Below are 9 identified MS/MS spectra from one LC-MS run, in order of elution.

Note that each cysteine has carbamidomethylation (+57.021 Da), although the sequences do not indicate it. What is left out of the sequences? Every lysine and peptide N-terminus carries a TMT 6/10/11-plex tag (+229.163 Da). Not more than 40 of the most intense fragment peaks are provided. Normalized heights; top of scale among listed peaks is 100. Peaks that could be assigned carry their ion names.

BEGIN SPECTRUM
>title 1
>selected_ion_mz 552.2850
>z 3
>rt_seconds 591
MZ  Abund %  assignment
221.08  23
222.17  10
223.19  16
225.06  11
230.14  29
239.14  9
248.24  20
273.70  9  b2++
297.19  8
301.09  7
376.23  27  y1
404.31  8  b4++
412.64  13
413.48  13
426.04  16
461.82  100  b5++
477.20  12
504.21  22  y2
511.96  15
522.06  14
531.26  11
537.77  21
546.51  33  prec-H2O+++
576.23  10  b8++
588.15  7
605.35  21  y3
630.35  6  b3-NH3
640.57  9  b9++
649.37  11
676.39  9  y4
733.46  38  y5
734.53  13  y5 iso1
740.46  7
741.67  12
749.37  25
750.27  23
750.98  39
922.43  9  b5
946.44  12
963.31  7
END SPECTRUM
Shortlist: {"RCTCDGATQK": 0.99}
Elemental formula: C60[13C]8H117N19[15N]2O22S2
Backbone bonds with an ion: 7 of 9
Order not fixed by the main ion series: R1-C2, T3-C4

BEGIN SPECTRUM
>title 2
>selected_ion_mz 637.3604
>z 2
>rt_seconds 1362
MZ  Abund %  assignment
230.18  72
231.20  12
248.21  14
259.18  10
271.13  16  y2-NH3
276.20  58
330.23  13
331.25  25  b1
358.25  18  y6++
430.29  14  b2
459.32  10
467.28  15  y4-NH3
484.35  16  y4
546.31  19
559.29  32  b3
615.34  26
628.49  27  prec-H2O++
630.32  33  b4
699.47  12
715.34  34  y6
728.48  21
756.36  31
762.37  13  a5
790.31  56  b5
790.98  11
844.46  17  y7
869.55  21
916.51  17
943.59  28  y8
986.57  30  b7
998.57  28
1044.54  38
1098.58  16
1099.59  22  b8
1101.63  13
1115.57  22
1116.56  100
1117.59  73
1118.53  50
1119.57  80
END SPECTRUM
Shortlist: {"TVEACPVIR": 0.99}
Elemental formula: C52[13C]4H97N14[15N]O16S
Backbone bonds with an ion: 7 of 8
Order not fixed by the main ion series: P6-V7

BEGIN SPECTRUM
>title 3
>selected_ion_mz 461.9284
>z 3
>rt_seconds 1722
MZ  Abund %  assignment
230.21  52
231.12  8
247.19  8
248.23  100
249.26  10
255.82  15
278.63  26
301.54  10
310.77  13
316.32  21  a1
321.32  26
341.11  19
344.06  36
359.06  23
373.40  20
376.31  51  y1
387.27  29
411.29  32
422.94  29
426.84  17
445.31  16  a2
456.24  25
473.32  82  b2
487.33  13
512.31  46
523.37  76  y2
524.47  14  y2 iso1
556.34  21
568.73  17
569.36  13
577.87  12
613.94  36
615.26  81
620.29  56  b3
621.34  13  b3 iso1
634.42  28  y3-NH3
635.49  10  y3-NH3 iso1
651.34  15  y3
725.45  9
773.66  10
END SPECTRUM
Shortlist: {"NEM(+15.99)LQFK": 0.99}
Elemental formula: C56[13C]8H104N12[15N]2O17S
Backbone bonds with an ion: 5 of 6
Order not fixed by the main ion series: N1-E2

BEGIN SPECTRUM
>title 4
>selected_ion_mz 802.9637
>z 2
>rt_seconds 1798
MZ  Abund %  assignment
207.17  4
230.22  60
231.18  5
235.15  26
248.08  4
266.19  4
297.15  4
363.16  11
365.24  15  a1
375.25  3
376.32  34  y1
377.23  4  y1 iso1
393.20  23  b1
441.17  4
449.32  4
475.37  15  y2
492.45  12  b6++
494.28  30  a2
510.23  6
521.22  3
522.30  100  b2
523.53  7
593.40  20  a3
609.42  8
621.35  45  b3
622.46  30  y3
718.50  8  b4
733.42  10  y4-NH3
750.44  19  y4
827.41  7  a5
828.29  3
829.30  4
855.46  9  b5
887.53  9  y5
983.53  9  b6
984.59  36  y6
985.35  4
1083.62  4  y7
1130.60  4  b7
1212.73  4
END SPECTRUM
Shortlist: {"YEVPHQFVK": 0.99}
Elemental formula: C71[13C]8H119N15[15N]2O18
Backbone bonds with an ion: 8 of 8
Order not fixed by the main ion series: none

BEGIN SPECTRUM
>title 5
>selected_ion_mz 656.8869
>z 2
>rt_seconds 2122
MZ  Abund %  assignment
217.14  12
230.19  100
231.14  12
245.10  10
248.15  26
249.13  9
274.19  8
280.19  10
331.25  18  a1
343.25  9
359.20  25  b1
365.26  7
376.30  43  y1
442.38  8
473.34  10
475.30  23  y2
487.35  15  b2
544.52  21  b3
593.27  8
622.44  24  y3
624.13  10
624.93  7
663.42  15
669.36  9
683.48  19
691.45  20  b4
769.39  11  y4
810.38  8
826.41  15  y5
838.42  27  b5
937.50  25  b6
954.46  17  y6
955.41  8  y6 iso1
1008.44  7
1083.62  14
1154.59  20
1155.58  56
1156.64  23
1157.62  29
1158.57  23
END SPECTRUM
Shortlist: {"EQGFFVK": 0.99}
Elemental formula: C57[13C]8H99N11[15N]2O15
Backbone bonds with an ion: 6 of 6
Order not fixed by the main ion series: none

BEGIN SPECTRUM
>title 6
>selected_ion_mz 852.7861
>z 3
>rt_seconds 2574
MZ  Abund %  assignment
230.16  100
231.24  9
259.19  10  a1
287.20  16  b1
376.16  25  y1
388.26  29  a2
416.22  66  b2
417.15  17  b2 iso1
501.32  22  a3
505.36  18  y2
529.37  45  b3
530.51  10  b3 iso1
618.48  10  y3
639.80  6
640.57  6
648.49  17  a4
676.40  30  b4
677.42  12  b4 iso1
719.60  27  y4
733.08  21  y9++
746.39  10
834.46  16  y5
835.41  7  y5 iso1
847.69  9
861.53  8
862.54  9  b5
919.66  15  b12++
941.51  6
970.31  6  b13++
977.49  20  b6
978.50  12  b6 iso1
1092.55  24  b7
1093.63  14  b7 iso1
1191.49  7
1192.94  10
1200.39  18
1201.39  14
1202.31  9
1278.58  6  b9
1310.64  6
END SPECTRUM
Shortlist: {"GELFWDDGESKDTIEK": 0.99}
Elemental formula: C106[13C]12H181N22[15N]3O37
Backbone bonds with an ion: 13 of 15
Order not fixed by the main ion series: G8-E9, S10-K11

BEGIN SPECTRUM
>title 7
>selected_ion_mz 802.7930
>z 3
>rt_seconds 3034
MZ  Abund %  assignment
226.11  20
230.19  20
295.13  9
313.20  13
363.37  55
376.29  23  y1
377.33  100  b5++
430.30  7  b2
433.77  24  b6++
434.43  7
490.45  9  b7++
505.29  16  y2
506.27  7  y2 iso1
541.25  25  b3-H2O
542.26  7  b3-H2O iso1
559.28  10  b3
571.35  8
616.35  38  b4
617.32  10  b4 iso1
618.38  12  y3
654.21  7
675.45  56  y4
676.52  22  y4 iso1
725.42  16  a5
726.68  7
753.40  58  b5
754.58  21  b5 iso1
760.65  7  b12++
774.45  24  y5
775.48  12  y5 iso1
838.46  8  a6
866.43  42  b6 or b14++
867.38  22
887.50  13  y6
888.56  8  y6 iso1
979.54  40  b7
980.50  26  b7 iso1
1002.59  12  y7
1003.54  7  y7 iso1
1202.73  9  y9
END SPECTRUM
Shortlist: {"AEEGHLIPQSLDLVGLEK": 0.99}
Elemental formula: C102[13C]8H182N24[15N]2O33
Backbone bonds with an ion: 14 of 17
Order not fixed by the main ion series: A1-E2, P8-Q9, S10-L11

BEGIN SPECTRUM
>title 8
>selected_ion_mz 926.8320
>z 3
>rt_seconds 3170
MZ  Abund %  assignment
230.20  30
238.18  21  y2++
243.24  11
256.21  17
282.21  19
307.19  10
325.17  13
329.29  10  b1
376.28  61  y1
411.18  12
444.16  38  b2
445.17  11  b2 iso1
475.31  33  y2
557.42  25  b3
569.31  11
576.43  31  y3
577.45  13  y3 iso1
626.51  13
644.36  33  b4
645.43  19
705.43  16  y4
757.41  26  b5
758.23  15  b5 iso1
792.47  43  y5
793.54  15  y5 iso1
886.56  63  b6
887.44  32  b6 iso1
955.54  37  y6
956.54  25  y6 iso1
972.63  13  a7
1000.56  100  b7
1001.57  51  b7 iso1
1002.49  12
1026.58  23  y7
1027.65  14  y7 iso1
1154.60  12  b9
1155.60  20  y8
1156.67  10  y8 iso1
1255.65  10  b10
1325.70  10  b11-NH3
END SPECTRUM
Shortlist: {"VDISLENPGTSPALEAYSETVK": 0.99}
Elemental formula: C117[13C]8H202N26[15N]2O42
Backbone bonds with an ion: 17 of 21
Order not fixed by the main ion series: P8-G9, S11-L14

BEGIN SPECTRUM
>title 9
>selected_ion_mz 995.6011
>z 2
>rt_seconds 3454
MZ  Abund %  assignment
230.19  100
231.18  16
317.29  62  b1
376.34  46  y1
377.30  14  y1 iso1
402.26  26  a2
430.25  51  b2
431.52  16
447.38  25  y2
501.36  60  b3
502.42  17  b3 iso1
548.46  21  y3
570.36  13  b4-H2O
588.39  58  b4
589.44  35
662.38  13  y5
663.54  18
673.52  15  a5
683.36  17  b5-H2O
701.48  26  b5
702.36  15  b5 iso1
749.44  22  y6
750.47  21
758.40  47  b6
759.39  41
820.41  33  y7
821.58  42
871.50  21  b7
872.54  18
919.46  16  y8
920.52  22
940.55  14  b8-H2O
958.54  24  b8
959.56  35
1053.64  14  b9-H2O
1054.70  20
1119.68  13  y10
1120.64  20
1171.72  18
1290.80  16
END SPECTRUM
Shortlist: {"SLASLGLSLVASGGTAK": 0.99}
Elemental formula: C82[13C]8H158N20[15N]2O27
Backbone bonds with an ion: 15 of 16
Order not fixed by the main ion series: none

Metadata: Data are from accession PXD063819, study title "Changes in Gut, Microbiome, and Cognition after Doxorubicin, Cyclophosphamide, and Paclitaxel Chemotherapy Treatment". The sample was taken from Mus musculus. Cleaved with trypsin. Run on Orbitrap Eclipse. Fragment masses are of low resolution, good to about 0.5 m/z.